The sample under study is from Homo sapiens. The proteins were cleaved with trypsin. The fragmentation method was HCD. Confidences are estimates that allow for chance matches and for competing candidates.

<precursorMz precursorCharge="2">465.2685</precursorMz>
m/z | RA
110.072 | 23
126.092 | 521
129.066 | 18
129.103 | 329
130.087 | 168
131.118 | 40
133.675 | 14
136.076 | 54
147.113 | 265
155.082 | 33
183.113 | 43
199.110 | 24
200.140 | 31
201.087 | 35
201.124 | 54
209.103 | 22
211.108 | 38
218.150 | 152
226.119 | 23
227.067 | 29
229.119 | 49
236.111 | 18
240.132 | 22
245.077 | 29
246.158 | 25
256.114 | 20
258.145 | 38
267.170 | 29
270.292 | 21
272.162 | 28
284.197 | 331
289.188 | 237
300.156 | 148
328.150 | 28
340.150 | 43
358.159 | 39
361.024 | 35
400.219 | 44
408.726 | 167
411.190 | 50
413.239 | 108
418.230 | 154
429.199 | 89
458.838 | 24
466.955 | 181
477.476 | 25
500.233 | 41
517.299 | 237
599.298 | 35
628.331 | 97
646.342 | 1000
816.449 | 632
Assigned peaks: 147.113 [y1]; 218.150 [y2]; 289.188 [y3]; 418.230 [y4]; 517.299 [y5]; 646.342 [y6]; 284.197 [b2]; 413.239 [b3]; 129.103 [y1-H2O]; 130.087 [y1-NH3]; 200.140 [y2-H2O]; 201.124 [y2-NH3]; 272.162 [y3-NH3]; 400.219 [y4-H2O]; 628.331 [y6-H2O]; 267.170 [b2-NH3]; 201.087 [internal EA]; 211.108 [internal EV-H2O]; 229.119 [internal EV]; 258.145 [internal KE]; 300.156 [internal VEA]; 340.150 [internal EVE-H2O]; 358.159 [internal EVE]; 429.199 [internal EVEA]
Top candidate: (+42.01)-LKEVEAAK 65%; alternatively LK(+42.01)EVEAAK 30%
Same sequence; the site is what is uncertain.
Protein match: Protein kinase C and casein kinase substrate in neurons protein 2 (PACSIN2, Q9UNF0)
Protein positions: 149-156